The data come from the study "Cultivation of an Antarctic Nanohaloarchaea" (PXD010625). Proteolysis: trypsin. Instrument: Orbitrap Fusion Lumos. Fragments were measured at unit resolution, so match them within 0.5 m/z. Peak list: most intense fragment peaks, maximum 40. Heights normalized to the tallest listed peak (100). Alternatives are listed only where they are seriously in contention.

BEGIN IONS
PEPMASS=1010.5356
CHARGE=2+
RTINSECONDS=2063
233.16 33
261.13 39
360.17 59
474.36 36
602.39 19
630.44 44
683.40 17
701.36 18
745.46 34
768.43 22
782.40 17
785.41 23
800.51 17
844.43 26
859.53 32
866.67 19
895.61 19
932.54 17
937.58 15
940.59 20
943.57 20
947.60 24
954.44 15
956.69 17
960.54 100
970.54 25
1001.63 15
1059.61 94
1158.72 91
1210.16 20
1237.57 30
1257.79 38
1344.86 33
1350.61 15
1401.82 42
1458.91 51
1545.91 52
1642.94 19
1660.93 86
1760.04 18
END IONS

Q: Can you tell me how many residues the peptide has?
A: Peptide length = 20 residues.

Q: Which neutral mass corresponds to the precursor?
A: Neutral mass = 2 × (m/z − 1.00728) = 2019.057 Da.

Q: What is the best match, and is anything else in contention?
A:
* M(ox)LVDSGGSVVVTNDGVTILK [99%]

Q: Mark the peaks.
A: 233.16 is a2; 261.13 is b2; 360.17 is b3; 474.36 is y4; 630.44 is y6; 701.36 is y14^2; 745.46 is y7; 844.43 is b9-18; 859.53 is y8; 943.57 is y9-17 or b10-18; 960.54 is y9; 1001.63 is prec-18^2; 1059.61 is y10; 1158.72 is y11; 1257.79 is y12; 1344.86 is y13; 1401.82 is y14; 1458.91 is y15; 1545.91 is y16; 1642.94 is y17-18; 1660.93 is y17; 1760.04 is y18

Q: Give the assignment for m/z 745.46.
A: The peak at m/z 745.46 is assigned to y7, which represents the last 7 residues (DGVTILK), charge 1+.

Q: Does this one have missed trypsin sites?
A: Zero missed sites.

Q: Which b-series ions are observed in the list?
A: b2 and b3.